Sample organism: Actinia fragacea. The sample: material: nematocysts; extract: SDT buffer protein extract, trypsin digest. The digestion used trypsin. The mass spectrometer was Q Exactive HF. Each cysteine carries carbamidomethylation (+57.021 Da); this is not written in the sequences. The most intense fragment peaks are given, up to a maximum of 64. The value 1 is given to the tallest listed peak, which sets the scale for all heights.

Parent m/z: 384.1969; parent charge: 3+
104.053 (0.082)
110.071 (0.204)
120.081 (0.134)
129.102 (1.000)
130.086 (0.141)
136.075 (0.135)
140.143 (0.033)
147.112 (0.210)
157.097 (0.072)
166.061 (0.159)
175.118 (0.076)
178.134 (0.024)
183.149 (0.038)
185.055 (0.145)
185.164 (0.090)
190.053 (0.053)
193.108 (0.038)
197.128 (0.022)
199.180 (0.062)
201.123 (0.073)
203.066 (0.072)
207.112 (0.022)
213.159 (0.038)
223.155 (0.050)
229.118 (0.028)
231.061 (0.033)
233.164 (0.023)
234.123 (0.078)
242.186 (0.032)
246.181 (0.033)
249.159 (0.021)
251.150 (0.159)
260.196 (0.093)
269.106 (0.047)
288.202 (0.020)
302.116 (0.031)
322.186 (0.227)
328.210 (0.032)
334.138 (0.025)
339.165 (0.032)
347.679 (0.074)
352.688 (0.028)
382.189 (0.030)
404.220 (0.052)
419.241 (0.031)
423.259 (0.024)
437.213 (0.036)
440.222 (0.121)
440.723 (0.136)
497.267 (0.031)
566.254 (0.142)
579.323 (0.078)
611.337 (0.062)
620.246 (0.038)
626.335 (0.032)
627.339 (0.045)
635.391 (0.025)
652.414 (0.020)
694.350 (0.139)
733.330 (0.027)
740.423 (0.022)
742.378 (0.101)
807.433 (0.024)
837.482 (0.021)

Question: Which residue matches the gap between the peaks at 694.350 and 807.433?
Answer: The gap comes to 113.083. The residue that fits is leucine or isoleucine (L/I), residue mass 113.084.

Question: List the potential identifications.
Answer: DDIIKEDFR
Confidence: very high, 99%

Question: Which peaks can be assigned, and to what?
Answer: 120.081 F immonium, 175.118 y1+, 203.066 a2+, 231.061 b2+, 322.186 y2+, 339.165 y5-NH3++, 347.679 y5++, 404.220 y6++, 437.213 y3+, 566.254 y4+, 694.350 y5+, 807.433 y6+